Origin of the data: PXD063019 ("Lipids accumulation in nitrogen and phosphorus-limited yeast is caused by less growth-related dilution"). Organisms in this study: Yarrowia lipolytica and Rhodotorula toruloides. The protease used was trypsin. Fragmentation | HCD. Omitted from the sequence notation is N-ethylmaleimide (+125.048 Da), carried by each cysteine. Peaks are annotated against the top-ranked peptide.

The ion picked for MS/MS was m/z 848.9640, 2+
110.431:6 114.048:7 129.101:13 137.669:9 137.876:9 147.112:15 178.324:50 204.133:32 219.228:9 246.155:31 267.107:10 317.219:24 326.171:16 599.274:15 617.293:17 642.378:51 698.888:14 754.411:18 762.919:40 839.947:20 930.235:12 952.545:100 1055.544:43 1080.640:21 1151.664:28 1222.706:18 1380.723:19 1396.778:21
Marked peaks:
147.112 → y1
204.133 → y2
317.219 → y3
642.378 → y6
952.545 → y9
1080.640 → y10
1151.664 → y11
1222.706 → y12
1396.778 → y14
698.888 → y14++
762.919 → y15++
617.293 → b7
1055.544 → b11
1380.723 → b14
129.101 → y1-H2O
754.411 → y15-NH3++
599.274 → b7-H2O
839.947 → precursor-H2O++
326.171 → internal PVE
Interpretation: TAQSSAAKPNVPVELGK
Certainty: 99%
Next best: -
Molecular formula: C73H125N21O25
Calculated monoisotopic mass: 1695.9155 Da
Precursor mass error: -1.2 ppm
Explained intensity: 78%
Bond coverage: 10 of 16
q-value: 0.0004
Observed mass: 1695.913 Da
Order taken from the database: T1-A2, P9-V11, P12-E14